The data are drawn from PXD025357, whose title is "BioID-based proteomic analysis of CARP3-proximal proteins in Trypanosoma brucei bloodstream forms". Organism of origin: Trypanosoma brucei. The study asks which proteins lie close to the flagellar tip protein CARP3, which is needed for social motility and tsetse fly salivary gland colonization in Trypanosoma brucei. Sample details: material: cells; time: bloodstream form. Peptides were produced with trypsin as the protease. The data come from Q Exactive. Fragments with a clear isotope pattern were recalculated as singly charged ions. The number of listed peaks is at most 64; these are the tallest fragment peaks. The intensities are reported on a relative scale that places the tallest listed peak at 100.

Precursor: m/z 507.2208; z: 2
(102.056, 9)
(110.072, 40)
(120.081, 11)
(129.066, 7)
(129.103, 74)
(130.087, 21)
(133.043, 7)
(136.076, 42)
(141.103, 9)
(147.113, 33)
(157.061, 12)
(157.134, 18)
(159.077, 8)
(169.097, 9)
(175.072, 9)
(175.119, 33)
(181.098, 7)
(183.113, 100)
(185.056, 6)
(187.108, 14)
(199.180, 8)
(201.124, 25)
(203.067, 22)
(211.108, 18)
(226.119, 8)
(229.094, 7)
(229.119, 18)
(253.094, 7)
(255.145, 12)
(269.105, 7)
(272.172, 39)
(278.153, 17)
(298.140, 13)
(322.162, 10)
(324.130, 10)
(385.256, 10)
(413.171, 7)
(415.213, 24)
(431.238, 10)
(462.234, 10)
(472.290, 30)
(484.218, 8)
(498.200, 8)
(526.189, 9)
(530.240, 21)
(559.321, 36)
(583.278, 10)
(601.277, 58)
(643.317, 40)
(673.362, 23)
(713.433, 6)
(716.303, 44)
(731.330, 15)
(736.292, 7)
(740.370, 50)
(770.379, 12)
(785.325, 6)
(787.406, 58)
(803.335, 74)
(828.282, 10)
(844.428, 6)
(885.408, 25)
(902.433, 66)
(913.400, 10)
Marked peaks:
m/z 147.113: y1
m/z 278.153: y2
m/z 415.213: y3
m/z 530.240: y4
m/z 601.277: y5
m/z 716.303: y6
m/z 803.335: y7
m/z 211.108: b2
m/z 298.140: b3
m/z 413.171: b4
m/z 736.292: b7
m/z 129.103: y1-H2O
m/z 130.087: y1-NH3
m/z 785.325: y7-H2O
m/z 183.113: a2
m/z 324.130: int(ADH)
m/z 110.072: H immonium
Sequences that fit:
1) [-17.0265]-QVSDADHMK	confident
Modifications: cyclisation to pyroglutamate on the N-terminus
Error: -1.3 ppm
Backbone bonds with an ion: 7 of 8
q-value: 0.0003
Organism: Trypanosoma brucei
Order not shown by the fragments: Q1-V2